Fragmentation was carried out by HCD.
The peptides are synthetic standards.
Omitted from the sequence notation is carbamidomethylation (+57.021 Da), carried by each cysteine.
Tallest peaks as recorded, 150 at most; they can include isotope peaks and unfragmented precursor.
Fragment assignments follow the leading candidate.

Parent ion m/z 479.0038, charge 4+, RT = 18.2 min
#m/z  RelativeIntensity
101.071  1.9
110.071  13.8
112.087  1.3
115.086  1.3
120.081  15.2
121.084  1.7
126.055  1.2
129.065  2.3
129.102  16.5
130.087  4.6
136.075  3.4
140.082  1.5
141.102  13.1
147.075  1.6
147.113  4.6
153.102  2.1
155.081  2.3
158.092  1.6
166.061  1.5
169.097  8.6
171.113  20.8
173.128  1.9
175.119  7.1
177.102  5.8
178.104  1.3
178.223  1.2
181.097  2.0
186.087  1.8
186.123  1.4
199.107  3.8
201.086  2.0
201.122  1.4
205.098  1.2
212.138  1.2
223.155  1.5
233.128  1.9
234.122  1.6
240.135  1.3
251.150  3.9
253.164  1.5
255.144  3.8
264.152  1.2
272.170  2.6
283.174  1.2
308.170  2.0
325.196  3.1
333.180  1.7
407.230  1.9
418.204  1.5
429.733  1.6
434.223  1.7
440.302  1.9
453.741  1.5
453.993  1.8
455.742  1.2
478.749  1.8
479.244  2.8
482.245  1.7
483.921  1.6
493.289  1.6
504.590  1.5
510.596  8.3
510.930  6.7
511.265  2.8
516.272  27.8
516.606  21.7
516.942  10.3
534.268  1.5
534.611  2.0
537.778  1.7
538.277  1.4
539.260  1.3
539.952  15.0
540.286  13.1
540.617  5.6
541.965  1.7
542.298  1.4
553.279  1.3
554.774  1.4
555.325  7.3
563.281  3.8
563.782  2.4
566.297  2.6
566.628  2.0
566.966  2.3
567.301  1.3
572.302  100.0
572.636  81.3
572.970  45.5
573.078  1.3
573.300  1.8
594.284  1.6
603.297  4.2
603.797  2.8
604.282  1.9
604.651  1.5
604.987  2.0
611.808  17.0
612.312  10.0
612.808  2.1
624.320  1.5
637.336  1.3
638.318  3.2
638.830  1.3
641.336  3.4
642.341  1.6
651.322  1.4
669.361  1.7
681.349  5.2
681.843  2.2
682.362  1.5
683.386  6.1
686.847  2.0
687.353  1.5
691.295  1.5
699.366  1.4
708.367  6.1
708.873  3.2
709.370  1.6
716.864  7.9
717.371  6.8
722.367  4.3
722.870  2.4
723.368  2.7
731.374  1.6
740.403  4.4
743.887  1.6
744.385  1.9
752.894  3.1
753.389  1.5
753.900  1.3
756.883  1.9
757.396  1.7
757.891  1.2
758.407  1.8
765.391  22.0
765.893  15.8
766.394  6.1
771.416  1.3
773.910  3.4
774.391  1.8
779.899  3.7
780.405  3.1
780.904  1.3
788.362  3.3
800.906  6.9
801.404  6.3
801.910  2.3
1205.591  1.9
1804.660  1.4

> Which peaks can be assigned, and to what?
ion	m/z
imm. R-17	112.087
internal PA-28	141.102
internal GP	155.081
y1-17	158.092
internal PA	169.097
a2	171.113
y1	175.119
b2-18	181.097
b2	199.107
internal APA	240.135
y2-17	255.144
y5(2+)	264.152
y2	272.170
y3-18	325.196
y18(4+)	453.741
y18(4+) M+1	453.993
y14(3+)	483.921
internal PAPAR	493.289
y15(3+)	516.272
y15(3+) M+1	516.606
y15(3+) M+2	516.942
y16(3+)	539.952
y16(3+) M+1	540.286
y16(3+) M+2	540.617
y11-17(2+)	554.774
y11(2+)	563.281
y11(2+) M+1	563.782
y6-18	566.297
y6-18 M+1	567.301
y17(3+)	572.302
y17(3+) M+1	572.636
y17(3+) M+2	572.970
y17(3+) M+3	573.300
y12-17(2+)	603.297
y12-17(2+) M+1	603.797
y18(3+)	604.651
y18(3+) M+1	604.987
y12(2+)	611.808
y12(2+) M+1	612.312
y12(2+) M+2	612.808
y7-17	624.320
y7	641.336
y7 M+1	642.341
y13-17(2+)	681.349
y14-17(2+)	716.864
y14-17(2+) M+1	717.371
y15-17(2+)	765.391
y15-17(2+) M+1	765.893
y15-17(2+) M+2	766.394
b8-17	771.416
y15(2+)	773.910
y16-17(2+)	800.906
y16-17(2+) M+1	801.404
y16-17(2+) M+2	801.910
y12-17	1205.591

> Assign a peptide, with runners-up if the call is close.
TPPAPARPPCARGGPSAPR
Match confidence: 0.99